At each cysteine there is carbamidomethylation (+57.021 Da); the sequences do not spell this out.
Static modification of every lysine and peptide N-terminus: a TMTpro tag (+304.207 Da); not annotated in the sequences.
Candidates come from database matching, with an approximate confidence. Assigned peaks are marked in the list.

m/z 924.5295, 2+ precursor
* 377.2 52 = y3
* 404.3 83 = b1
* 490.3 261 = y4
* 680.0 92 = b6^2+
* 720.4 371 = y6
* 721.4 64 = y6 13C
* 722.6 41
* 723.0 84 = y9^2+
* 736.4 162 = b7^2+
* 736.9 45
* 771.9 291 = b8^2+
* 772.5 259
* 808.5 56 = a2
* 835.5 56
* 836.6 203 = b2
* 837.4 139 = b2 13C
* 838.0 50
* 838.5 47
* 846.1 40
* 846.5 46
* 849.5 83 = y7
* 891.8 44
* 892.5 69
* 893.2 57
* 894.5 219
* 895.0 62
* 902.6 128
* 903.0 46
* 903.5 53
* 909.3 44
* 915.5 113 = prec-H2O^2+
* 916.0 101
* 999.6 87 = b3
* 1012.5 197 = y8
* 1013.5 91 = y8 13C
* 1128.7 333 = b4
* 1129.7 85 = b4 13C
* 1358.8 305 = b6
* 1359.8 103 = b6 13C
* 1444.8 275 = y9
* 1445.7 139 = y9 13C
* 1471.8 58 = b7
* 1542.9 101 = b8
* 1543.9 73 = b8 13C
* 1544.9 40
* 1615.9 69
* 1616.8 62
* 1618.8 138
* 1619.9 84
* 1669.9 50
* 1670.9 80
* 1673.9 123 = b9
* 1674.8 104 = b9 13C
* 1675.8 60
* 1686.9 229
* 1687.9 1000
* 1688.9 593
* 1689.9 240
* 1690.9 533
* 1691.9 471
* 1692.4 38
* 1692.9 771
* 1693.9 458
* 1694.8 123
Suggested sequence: VKYETELAMR
Probability correct: 99%
PTMs: only the fixed ones; Chemical formula: C70[13C]14H140N16[15N]4O23S; Share of listed intensity explained: 39%; Backbone bonds with an ion: 8 of 9; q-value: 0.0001; From protein: Keratin, type I cytoskeletal 18 (KRT18, P05783); Position in protein: 166-175; Species: Homo sapiens; Measured neutral mass: 1847.044 Da; Residues whose order the peaks leave open: T5-E6

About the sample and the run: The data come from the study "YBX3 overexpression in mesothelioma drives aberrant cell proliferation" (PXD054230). The sample comes from Homo sapiens. Digested with trypsin. Instrument: Orbitrap Fusion Lumos (fragmentation by CID). Fragment tolerance: 0.5 m/z.